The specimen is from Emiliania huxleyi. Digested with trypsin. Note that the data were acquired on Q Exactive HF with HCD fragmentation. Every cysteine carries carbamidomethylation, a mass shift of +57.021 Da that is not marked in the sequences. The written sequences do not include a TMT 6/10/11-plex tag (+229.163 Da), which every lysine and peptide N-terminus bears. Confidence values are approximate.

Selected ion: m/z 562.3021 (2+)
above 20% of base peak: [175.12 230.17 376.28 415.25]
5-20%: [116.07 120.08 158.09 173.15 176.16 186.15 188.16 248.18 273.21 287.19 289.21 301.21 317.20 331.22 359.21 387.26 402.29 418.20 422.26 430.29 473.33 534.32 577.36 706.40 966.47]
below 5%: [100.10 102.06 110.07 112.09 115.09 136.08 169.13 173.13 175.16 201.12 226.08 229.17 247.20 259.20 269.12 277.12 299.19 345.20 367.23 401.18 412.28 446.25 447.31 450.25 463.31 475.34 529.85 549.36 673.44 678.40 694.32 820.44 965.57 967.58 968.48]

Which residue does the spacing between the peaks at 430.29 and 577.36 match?
Between the peaks lies a gap of 147.07, matching phenylalanine (F), for which the residue mass is 147.07.

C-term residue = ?
Arginine, i.e. R.

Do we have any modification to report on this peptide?
None.

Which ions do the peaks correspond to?
175.12,y1 +R
418.20,y3 +NE
694.32,y5 +FE
317.20,b1 +S
430.29,b2 +I
577.36,b3 +F
706.40,b4 +E
820.44,b5 +N
158.09,y1-NH3
401.18,y3-NH3
412.28,b2-H2O
289.21,a1
402.29,a2
549.36,a3
678.40,a4
102.06,imm(E)
112.09,imm(R-NH3)
120.08,imm(F)
230.17,tag ion

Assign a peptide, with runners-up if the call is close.
SIFENER (confident)

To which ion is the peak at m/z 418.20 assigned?
The m/z 418.20 peak is y3, meaning the last 3 residues (NER), charge 1+.

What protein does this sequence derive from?
Peptidase C1A papain C-terminal domain-containing protein (EHUX00137_LOCUS47847, A0A7S3U3J4), residues 302 to 308; it is shared, with other genes numbering 1.